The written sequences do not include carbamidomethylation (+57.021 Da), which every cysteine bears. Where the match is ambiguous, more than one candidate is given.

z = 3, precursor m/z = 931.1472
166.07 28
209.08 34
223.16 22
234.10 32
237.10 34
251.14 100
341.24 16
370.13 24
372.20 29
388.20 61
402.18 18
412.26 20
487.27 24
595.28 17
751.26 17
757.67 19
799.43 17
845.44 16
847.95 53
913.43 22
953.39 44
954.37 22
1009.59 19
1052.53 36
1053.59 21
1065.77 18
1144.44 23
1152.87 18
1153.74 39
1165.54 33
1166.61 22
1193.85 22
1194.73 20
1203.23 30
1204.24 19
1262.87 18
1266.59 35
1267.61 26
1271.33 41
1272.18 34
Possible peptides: {"LHHVSSLAWLDEHTLVTTSHDASVK(+8)": "99%"}
Modifications: a heavy SILAC label on K25
Theoretical neutral mass: 2790.4180 Da
Mass error: +0.6 ppm
Share of listed intensity explained: 63%
From protein: WD repeat-containing protein 1 (WDR1, O75083)
Taxon: Homo sapiens
Order taken from the database: L1-H2, W9-H13, S19-D21, S23-K25
Ions assigned: 223.16 a2+, 237.10 y2-NH3+, 251.14 b2+, 341.24 y3+, 370.13 b3-H2O+, 388.20 b3+, 412.26 y4+, 487.27 b4+, 751.26 y7+, 845.44 b8+, 847.95 y23+++, 953.39 y9+, 954.37 y9+ isotope, 1009.59 y18++, 1052.53 y10+, 1053.59 y10+ isotope, 1065.77 y19++, 1152.87 y21++, 1165.54 y11+, 1166.61 y11+ isotope, 1266.59 y12+, 1267.61 y12+ isotope, 1271.33 y23++

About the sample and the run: The sample is from Homo sapiens. Data acquired on Orbitrap Fusion. Fragments were measured at unit resolution, so match them within 0.5 m/z.